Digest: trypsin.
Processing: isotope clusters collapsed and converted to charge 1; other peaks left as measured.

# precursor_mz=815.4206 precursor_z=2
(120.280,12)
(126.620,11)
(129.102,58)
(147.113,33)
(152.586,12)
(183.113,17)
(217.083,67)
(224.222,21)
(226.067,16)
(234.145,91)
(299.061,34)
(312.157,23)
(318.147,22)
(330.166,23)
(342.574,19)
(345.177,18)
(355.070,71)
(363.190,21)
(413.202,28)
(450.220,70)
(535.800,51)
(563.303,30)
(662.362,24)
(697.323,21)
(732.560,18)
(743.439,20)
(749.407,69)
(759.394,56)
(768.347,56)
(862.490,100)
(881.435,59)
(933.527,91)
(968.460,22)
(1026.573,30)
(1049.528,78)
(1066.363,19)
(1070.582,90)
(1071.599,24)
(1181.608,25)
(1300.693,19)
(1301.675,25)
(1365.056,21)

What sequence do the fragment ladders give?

Since the precursor at m/z 815.4206 has charge 2+, its neutral mass is 1628.827 Da.

From the C-terminus, the y series, with water plus one proton (19.018) as its origin:
y1 147.113: +128.095 = K
y2 234.145: +87.032 = S
y3 363.190: +129.045 = E
y4 450.220: +87.030 = S
y5 563.303: +113.083 = L/I
y6 662.362: +99.059 = V
y7 749.407: +87.045 = S
y8 862.490: +113.083 = L/I
y9 933.527: +71.037 = A
y10 1070.582: +137.055 = H
Delta (MH+ - last y): 559.25 = an unresolved gap

The b series goes from the N-terminus, and its starting value is a proton (1.007):
b2 217.083: +216.076 = possibly D + T, or E + S
b3 330.166: +113.083 = L/I
b ion 697.323: +367.157 = an unresolved gap
b ion 768.347: +71.024 = A
b ion 881.435: +113.088 = L/I
b ion 968.460: +87.025 = S

Given the precursor mass, the b ion at 330.166 and the y ion at 1070.582 break bonds that are 230.09 apart: possibly E + T, or M + V

Putting the steps together: {216.076}L{230.09}HALSVLSESK. This is not a full sequence. Mass does not tell L from I, so L stands for either.

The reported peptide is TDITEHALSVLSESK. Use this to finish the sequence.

The gap of 216.076 is TD, calculated 216.075.
The gap of 230.09 is TE, calculated 230.090.
The peptide's calculated mass is 1628.826 Da.

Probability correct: 0.99
Annotated peaks:
y1 147.113
y2 234.145
y3 363.190
y4 450.220
y5 563.303
y6 662.362
y7 749.407
y8 862.490
y9 933.527
y10 1070.582
y10^2 535.800
y12 1300.693
b2 217.083
b3 330.166
b6 697.323
b7 768.347
b8 881.435
b9 968.460
y1-H2O 129.102
y3-H2O 345.177
y11-H2O 1181.608
b3-H2O 312.157
b4-H2O 413.202
b10-H2O 1049.528